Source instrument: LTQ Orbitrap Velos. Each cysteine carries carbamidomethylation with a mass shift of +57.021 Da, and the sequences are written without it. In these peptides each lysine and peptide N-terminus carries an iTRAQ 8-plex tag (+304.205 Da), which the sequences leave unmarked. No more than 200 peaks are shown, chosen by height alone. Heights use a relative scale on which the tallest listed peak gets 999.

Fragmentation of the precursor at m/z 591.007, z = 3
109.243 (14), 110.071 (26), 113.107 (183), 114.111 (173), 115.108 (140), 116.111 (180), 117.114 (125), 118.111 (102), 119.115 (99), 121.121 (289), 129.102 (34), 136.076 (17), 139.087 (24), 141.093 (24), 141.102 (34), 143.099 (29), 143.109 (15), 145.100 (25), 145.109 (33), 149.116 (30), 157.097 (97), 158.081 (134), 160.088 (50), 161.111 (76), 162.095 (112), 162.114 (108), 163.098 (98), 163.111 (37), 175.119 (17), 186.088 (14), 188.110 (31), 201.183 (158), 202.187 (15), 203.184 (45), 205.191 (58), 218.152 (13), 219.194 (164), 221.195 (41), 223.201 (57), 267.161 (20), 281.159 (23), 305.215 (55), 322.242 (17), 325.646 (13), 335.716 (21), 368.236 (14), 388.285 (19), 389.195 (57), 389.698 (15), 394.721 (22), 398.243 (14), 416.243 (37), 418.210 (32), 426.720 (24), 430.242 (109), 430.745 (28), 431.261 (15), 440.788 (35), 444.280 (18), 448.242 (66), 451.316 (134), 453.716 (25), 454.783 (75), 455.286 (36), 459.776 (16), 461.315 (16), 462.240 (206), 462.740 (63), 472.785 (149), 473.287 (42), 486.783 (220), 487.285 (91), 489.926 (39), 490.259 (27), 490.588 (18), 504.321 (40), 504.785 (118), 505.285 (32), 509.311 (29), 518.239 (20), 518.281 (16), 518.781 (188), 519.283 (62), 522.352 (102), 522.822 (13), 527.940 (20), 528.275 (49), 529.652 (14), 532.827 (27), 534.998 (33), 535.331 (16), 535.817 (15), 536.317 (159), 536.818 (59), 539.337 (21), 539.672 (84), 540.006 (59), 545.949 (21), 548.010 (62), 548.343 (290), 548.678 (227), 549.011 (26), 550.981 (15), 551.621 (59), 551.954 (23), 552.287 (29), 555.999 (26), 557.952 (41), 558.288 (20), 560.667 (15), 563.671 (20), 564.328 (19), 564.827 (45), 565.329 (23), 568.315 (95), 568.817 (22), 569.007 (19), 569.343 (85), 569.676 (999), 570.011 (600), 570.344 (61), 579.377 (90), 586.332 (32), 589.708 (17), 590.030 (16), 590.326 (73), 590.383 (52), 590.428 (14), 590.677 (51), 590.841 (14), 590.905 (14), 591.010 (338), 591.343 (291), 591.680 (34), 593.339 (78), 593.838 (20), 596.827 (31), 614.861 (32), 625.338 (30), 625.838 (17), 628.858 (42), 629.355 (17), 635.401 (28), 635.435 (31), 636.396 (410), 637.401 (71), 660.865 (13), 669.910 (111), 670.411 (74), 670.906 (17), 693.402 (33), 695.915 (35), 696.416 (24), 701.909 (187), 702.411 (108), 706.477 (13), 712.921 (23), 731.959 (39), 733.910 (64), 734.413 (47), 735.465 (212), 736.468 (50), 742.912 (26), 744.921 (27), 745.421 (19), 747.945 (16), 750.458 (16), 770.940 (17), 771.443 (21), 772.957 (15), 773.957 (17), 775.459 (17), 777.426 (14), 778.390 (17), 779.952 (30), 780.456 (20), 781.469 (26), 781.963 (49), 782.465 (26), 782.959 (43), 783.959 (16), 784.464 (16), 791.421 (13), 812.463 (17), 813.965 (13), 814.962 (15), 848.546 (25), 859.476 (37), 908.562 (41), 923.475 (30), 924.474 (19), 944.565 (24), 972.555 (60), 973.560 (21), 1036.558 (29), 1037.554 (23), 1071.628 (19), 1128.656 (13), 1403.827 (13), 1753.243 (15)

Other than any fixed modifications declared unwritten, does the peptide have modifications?
Yes, the peptide bears oxidation on M3 and oxidation on M4.

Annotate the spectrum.
| m/z | ion |
|---|---|
| 451.316 | y1 +K |
| 522.352 | y2 +A |
| 579.377 | y3 +G |
| 636.396 | y4 +G |
| 735.465 | y5 +V |
| 368.236 | y5++ |
| 848.546 | y6 +I |
| 461.315 | b1 +R |
| 426.720 | b4++ +PM[Oxidation]M[Oxidation] |
| 923.475 | b5 +A |
| 462.240 | b5++ |
| 1036.558 | b6 +I |
| 518.781 | b6++ |
| 568.315 | b7++ +V |
| 596.827 | b8++ +G |
| 625.338 | b9++ +G |
| 418.210 | b4-NH3++ |
| 859.476 | b5-CH4SO |
| 972.555 | b6-CH4SO |
| 1071.628 | b7-CH4SO |
| 1128.656 | b8-CH4SO |
| 569.676 | prec-CH4SO+++ |
| 591.010 | prec+++ |
| 186.088 | int. GGA |
| 305.215 | whole tag |
| 113.107 | reporter ion |
| 114.111 | reporter ion |
| 115.108 | reporter ion |
| 116.111 | reporter ion |
| 117.114 | reporter ion |
| 118.111 | reporter ion |
| 119.115 | reporter ion |
| 121.121 | reporter ion |
| 462.740 | b5++ isotope |
| 519.283 | b6++ isotope |
| 568.817 | b7++ isotope |
| 570.011 | prec-CH4SO+++ isotope |
| 570.344 | prec-CH4SO+++ 2nd isotope |
| 591.343 | prec+++ isotope |
| 591.680 | prec+++ 2nd isotope |
| 625.838 | b9++ isotope |
| 637.401 | y4 isotope |
| 736.468 | y5 isotope |
| 924.474 | b5 isotope |
| 973.560 | b6-CH4SO isotope |
| 1037.554 | b6 isotope |

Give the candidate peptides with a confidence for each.
RPM[Oxidation]M[Oxidation]AIVGGAK
Assignment confidence: 85%
Other possibilities: RP[Oxidation]MM[Oxidation]AIVGGAK (prob. 5%); RP[Oxidation]M[Oxidation]MAIVGGAK (prob. 5%)